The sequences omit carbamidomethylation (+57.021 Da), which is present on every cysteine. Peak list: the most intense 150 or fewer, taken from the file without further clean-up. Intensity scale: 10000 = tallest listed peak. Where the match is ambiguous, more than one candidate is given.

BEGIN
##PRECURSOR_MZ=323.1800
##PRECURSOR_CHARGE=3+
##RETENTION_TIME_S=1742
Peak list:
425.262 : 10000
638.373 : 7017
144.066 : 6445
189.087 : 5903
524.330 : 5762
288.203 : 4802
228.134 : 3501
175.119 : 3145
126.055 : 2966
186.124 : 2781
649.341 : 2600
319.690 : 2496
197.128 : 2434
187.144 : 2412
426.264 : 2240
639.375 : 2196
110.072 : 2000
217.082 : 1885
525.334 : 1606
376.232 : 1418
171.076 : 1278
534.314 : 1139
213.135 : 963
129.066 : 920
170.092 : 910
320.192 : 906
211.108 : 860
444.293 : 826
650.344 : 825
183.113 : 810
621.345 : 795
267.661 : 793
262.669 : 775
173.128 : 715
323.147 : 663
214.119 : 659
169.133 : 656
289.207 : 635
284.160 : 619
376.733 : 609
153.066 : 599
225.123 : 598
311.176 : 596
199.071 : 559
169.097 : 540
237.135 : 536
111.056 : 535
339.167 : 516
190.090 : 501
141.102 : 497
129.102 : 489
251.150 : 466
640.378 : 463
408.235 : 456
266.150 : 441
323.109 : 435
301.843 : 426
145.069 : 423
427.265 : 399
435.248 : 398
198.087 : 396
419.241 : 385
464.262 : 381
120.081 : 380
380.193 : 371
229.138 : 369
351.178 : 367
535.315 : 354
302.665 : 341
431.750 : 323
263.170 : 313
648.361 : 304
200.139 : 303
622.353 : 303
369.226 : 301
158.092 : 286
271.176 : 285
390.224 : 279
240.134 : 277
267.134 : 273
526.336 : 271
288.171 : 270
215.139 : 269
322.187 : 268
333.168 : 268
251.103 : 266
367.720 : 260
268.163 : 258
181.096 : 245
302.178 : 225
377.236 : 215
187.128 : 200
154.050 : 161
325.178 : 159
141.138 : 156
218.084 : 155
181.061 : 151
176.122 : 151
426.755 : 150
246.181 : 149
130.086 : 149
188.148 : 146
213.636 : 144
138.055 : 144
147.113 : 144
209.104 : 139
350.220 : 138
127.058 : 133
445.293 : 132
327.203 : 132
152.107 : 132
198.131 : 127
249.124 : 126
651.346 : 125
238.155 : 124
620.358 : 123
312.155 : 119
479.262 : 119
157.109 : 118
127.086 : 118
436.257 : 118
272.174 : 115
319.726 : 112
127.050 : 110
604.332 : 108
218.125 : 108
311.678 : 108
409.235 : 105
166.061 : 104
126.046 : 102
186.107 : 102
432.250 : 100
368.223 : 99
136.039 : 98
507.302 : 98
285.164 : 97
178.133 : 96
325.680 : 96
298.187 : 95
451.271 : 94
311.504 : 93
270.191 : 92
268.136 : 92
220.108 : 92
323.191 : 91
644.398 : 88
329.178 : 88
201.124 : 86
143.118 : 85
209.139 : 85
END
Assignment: DTINVHLR
Confidence in the match: strong, 90%
Mods: none
Calculated mass: 966.5247 Da
Mass error: -6.7 ppm
Cleavages seen: 7 of 7
Stretches of unproven order: none
Assigned peaks: 110.072 Imm-H; 157.109 y1-H2O; 158.092 y1-NH3; 175.119 y1; 176.122 y1 isotope; 186.124 int NV-CO; 187.128 int NV-CO isotope; 187.144 int TI-CO; 188.148 int TI-CO isotope; 189.087 a2; 190.090 a2 isotope; 197.128 int TI-H2O; 198.131 int TI-H2O isotope; 199.071 b2-H2O; 200.139 int IN-CO; 209.139 int VH-CO; 213.135 y3 2+; 213.636 y3 2+ isotope; 214.119 int NV; 215.139 int TI; 217.082 b2; 218.084 b2 isotope; 228.134 int IN; 229.138 int IN isotope; 237.135 int VH; 251.150 int HL; 262.669 y4 2+; 263.170 y4 2+ isotope; 270.191 y2-H2O; 271.176 y2-NH3; 288.203 y2; 289.207 y2 isotope; 311.176 y5-NH3 2+; 311.678 y5-NH3 2+ isotope; 312.155 b3-H2O; 319.690 y5 2+; 320.192 y5 2+ isotope; 327.203 int INV; 350.220 int VHL; 351.178 int NVH; 367.720 y6-NH3 2+; 368.223 y6-NH3 2+ isotope; 376.232 y6 2+; 376.733 y6 2+ isotope; 377.236 y6 2+ 2nd isotope; 408.235 y3-NH3; 409.235 y3-NH3 isotope; 425.262 y3; 426.264 y3 isotope; 426.755 y7 2+; 427.265 y3 2nd isotope; 464.262 int INVH; 507.302 y4-NH3; 524.330 y4; 525.334 y4 isotope; 526.336 y4 2nd isotope; 621.345 y5-NH3; 622.353 y5-NH3 isotope; 638.373 y5; 639.375 y5 isotope; 640.378 y5 2nd isotope

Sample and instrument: The sample was sourced from Homo sapiens. Frag. method: HCD.